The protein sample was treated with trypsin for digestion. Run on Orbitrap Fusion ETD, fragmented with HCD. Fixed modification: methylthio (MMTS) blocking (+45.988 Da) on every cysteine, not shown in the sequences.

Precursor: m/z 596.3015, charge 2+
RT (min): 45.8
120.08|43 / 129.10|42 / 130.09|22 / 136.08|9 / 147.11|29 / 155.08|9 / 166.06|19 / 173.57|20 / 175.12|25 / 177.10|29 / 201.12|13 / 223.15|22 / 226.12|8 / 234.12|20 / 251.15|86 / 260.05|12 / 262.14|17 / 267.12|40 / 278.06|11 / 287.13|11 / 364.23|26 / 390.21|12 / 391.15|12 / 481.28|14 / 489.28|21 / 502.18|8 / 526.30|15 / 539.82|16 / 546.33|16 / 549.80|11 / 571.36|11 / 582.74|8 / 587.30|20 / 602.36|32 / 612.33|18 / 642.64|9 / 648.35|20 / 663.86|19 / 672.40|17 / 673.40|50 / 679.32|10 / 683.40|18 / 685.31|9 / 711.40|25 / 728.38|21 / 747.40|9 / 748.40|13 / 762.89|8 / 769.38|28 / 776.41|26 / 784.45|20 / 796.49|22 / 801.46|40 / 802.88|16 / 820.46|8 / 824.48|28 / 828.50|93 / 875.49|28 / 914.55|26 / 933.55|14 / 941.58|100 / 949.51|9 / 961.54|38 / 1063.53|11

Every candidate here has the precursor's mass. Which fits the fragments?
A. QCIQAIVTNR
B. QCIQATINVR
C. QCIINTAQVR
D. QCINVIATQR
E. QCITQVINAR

Candidate A: QCIQAIVTNR. How many b and y ions does each candidate match? 10 for A, 8 for B, 6 for C, 6 for D and 6 for E.

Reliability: 99%
Annotation:
- 175.12: y1+
- 260.05: b2-H2O+
- 278.06: b2+
- 390.21: y3+
- 391.15: b3+
- 489.28: y4+
- 502.18: b4-NH3+
- 587.30: p-H2O++
- 602.36: y5+
- 673.40: y6+
- 685.31: b6-H2O+
- 801.46: y7+
- 914.55: y8+
- 1063.53: y9+